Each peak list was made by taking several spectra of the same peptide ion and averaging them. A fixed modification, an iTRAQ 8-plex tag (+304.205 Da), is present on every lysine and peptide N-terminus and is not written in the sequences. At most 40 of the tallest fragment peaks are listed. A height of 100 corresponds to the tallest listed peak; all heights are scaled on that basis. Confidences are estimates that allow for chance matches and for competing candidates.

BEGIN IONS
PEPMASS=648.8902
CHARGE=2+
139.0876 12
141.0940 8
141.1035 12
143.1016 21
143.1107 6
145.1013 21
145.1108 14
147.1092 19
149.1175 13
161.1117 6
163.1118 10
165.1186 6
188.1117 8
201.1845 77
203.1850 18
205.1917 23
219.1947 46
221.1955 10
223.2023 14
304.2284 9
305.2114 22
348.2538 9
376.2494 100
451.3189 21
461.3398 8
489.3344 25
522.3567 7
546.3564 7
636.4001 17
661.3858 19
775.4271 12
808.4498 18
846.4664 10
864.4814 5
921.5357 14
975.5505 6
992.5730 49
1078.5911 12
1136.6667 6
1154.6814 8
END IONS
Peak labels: y1 +K 451.3189 | y2 +A 522.3567 | y3 +N 636.4001 | y5 +GD 808.4498 | y6 +I 921.5357 | b1 +A 376.2494 | b2 +I 489.3344 | b3 +G 546.3564 | b4 +D 661.3858 | b5 +N 775.4271 | b6 +A 846.4664 | a1 348.2538 | a2 461.3398 | whole tag 305.2114
Best hit: AIGDNAK
Assignment confidence: almost certain
Alternative assignments: none
Modified residues: only the fixed ones
Theoretical neutral mass: 1295.7659 Da
Explained intensity: 40%
Protein's organism: Escherichia coli

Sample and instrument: The material is from Escherichia coli. Fragmentation by HCD.